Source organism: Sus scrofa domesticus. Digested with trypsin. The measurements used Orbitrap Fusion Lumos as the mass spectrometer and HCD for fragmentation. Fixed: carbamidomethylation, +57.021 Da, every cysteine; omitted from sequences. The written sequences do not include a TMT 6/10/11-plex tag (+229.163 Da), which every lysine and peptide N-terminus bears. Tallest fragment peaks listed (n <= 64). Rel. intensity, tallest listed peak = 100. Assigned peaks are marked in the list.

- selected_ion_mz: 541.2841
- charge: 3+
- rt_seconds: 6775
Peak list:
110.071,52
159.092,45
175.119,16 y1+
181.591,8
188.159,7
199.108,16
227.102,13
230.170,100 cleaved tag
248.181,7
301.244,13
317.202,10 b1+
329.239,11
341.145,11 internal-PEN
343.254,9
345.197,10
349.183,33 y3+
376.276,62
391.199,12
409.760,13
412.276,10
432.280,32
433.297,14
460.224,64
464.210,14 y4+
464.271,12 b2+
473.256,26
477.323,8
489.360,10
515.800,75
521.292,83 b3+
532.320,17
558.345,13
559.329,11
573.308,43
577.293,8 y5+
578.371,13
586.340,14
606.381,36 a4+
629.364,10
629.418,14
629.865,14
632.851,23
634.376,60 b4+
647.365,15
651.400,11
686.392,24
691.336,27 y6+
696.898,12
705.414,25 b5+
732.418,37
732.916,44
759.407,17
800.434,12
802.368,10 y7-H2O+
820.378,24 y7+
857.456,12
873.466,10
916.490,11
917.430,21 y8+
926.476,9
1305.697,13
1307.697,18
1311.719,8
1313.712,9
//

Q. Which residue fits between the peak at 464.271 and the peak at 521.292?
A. Measured gap 57.021 versus residue mass 57.021: a match to glycine (G).

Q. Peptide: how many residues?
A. 13 residues.

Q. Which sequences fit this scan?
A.
  SFGLAPENLDSSR (confidence 99%)

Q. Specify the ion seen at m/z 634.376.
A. mz=634.376; ion=b4+; description=the first 4 residues (SFGL), charge 1+